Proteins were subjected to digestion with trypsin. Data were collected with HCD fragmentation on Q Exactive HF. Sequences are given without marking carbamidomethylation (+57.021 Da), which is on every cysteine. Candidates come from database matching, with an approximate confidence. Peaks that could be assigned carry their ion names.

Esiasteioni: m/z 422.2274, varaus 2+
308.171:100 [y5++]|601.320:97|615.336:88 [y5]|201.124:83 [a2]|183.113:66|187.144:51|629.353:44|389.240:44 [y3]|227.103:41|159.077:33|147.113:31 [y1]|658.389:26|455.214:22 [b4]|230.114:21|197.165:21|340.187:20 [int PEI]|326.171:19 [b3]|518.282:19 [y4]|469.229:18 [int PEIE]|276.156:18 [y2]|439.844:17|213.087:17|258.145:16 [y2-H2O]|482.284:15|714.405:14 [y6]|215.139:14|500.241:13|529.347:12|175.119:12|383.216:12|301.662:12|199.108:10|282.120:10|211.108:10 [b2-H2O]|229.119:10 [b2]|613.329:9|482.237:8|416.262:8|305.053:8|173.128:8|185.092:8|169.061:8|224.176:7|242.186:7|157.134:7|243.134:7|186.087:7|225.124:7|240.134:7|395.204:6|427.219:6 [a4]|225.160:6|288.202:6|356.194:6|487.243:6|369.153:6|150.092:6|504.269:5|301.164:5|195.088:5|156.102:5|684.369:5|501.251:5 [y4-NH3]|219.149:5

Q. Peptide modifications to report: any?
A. The answer is no.

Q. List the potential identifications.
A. EVPEIEK (0.99)